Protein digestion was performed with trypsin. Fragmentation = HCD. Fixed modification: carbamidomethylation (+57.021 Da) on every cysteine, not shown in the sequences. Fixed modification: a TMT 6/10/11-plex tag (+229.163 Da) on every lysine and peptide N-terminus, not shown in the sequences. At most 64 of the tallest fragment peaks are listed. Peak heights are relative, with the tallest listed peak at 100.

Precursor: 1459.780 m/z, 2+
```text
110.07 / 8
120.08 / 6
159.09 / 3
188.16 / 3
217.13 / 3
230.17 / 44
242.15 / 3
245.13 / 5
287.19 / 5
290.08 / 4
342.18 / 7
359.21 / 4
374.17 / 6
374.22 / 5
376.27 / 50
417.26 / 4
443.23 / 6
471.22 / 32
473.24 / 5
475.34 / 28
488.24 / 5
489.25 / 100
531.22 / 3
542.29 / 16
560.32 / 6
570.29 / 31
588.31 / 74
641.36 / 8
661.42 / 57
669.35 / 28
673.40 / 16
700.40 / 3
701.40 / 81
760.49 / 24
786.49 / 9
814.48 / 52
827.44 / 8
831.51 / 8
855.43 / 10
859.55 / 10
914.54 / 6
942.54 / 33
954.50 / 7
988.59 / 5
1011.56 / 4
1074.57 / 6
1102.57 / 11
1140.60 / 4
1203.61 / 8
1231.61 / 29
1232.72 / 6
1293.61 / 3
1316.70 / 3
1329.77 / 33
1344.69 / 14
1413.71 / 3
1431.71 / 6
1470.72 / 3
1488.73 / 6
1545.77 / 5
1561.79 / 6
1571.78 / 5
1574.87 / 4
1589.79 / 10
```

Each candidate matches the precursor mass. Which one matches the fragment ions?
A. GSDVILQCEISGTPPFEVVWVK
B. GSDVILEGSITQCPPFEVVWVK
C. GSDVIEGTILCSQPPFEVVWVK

Chosen: A (GSDVILQCEISGTPPFEVVWVK).

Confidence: 99%
Annotated peaks: 489.25 = b_3 | 701.40 = b_5 | 588.31 = b_4 | 661.42 = y_3 | 814.48 = b_6 | 376.27 = y_1 | 230.17 = cleaved tag | 1329.77 = y_9 | 942.54 = b_7 | 471.22 = internal PPFE | 570.29 = internal PPFEV | 1231.61 = b_9 | 475.34 = y_2 | 669.35 = internal PPFEVV | 760.49 = y_4 | 673.40 = a_5 | 1344.69 = b_10 | 1102.57 = b_8 | 1589.79 = b_13 | 859.55 = y_5 | 786.49 = a_6 | 1203.61 = a_9 | 342.18 = internal PPF | 914.54 = a_7 | 1431.71 = b_11 | 443.23 = internal TPPF | 1488.73 = b_12 | 120.08 = immonium F | 560.32 = a_4 | 1074.57 = a_8 | 1561.79 = a_13 | 1232.72 = y_8 | 374.17 = internal PFE | 374.22 = b_2 | 287.19 = b_1 | 1571.78 = b_13-H2O | 245.13 = internal PF | 473.24 = internal PFEV | 988.59 = y_6 | 1574.87 = y_12 | 290.08 = internal CE | 159.09 = immonium W | 217.13 = internal PF-CO | 1316.70 = a_10 | 531.22 = internal LQCE | 1413.71 = b_11-H2O | 1470.72 = b_12-H2O | 242.15 = internal LQ